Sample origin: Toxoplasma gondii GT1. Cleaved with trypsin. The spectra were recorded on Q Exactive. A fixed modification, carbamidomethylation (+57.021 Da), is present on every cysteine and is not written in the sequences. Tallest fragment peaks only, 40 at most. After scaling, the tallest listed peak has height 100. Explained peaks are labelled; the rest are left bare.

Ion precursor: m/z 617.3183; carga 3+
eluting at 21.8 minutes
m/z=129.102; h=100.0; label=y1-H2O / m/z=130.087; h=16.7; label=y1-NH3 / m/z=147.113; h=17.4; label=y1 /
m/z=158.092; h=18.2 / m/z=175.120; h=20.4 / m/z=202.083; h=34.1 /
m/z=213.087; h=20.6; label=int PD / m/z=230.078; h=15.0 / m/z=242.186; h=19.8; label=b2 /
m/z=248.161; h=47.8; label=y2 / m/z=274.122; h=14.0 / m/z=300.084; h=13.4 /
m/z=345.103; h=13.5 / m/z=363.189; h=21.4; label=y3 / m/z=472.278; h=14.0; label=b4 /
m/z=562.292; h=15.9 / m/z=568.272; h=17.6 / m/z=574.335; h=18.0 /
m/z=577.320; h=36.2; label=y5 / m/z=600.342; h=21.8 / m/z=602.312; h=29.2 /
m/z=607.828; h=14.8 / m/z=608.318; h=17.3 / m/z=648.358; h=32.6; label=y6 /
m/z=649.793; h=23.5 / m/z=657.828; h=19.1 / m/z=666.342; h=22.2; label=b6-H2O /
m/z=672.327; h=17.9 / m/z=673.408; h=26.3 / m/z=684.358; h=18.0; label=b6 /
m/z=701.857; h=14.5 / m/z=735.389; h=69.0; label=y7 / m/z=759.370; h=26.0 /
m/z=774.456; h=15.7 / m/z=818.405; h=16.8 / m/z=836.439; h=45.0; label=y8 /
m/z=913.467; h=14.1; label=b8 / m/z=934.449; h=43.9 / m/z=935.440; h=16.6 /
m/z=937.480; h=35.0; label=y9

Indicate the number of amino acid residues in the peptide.
17 amino acid residues.

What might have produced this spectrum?
IKTEPDTQTTSATLDTK (confident, 99%)

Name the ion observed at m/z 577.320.
At m/z 577.320 the ion is y5, which denotes the last 5 residues (TLDTK), charge 1+.

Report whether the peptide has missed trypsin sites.
The count is 1, after K2.